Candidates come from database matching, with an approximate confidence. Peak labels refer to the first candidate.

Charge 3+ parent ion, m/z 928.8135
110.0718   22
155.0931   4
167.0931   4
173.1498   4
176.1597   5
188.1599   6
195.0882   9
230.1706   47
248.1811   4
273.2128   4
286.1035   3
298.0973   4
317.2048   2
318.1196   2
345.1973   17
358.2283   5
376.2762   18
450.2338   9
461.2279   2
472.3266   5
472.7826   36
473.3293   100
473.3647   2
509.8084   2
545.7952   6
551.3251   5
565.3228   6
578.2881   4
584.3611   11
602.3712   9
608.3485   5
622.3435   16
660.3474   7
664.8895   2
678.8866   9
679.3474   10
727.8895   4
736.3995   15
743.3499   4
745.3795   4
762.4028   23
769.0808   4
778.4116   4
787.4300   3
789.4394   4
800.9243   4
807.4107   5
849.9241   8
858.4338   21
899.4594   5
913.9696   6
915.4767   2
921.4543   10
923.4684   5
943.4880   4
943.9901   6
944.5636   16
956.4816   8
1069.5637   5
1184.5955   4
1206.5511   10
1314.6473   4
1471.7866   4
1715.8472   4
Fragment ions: 376.2762 [y1+ +K(+229.16)], 473.3293 [y2+ +P], 602.3712 [y3+ +E], 762.4028 [y4+ +C(+57.02)], 899.4594 [y5+ +H], 450.2338 [y5++], 956.4816 [y6+ +G], 1069.5637 [y7+ +L], 1184.5955 [y8+ +D], 358.2283 [b1+ +(+229.16)-Q], 944.5636 [b4+ +K(+229.16)NN(+0.98)], 472.7826 [b4++], 565.3228 [b6++ +GQ], 622.3435 [b7++ +N], 678.8866 [b8++ +L], 1471.7866 [b9+ +D], 736.3995 [b9++], 800.9243 [b10++ +E], 1715.8472 [b11+ +D], 858.4338 [b11++], 943.4880 [b13++ +LG], 584.3611 [y3-H2O+], 745.3795 [y4-NH3+], 727.8895 [b9-NH3++], 849.9241 [b11-NH3++], 167.0931 [GH-CO internal], 195.0882 [GH internal], 298.0973 [HC(+57.02) internal], 110.0718 [imm(H)], 230.1706 [whole tag], 943.9901 [b13++ M+1]
Proposed sequence: (+229.16)-QK(+229.16)NN(+0.98)GQNLDEDLGHC(+57.02)EPK(+229.16)
Conf.: 98%
Close rivals: none in contention
Calculated monoisotopic mass: 2783.4117 Da; Precursor mass error: +2.5 ppm; Explained intensity: 73%; Cleavages seen: 14 of 17; Protein: GrpE protein homolog 1, mitochondrial (Grpel1, Q99LP6); Protein positions: 33-50; Species: Mus musculus; Observed mass: 2783.419 Da

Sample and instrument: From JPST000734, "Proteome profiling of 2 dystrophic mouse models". The sample was taken from Mus musculus. Conditions of this sample: strain: C57BL/6 background; material: tibialis anterior muscle; health: mixed: healthy and Duchenne muscular dystrophy models; time: 16 weeks of age; multiplexed genotypes: wild type, mdx, mdx52 (3 mice each); fraction: IEF fraction 46. The peptides come from proteins digested with trypsin. Mass spectrometer: Q Exactive. Fragmentation method: HCD.